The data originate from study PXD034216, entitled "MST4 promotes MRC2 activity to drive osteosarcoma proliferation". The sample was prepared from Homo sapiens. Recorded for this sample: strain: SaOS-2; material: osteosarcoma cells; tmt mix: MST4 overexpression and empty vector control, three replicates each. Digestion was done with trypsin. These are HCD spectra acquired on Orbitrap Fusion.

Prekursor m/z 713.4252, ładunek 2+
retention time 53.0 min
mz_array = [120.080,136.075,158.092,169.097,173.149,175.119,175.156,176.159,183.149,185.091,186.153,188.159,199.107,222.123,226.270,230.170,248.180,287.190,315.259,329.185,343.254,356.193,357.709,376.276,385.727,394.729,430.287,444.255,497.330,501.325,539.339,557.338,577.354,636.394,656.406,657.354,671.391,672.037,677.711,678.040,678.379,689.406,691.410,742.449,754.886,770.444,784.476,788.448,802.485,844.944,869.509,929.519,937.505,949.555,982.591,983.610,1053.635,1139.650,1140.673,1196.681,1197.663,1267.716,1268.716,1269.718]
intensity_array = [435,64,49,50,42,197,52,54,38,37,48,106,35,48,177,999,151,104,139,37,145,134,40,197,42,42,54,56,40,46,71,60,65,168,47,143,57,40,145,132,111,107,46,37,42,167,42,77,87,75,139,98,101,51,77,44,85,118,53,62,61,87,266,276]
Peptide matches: {"(+229.16)-GPIC(+57.02)LVLAPTR": 0.99}
PTMs: a TMT 6/10/11-plex tag on the N-terminus and carbamidomethylation on C4
Elemental formula: C61[13C]4H113N16[15N]O16S
Theoretical neutral mass: 1424.8376 Da
Precursor error: -1.3 ppm
Intensity explained: 37%
Backbone bonds with an ion: 8 of 10
Peak assignments:
* 158.092 = y1-NH3
* 175.119 = y1
* 230.170 = intact tag
* 287.190 = b1
* 356.193 = y3-NH3
* 444.255 = y4
* 497.330 = b3
* 557.338 = y5
* 656.406 = y6
* 657.354 = b4
* 742.449 = a5
* 770.444 = b5
* 869.509 = b6
* 929.519 = y8
* 982.591 = b7
* 1053.635 = b8
* 1139.650 = y10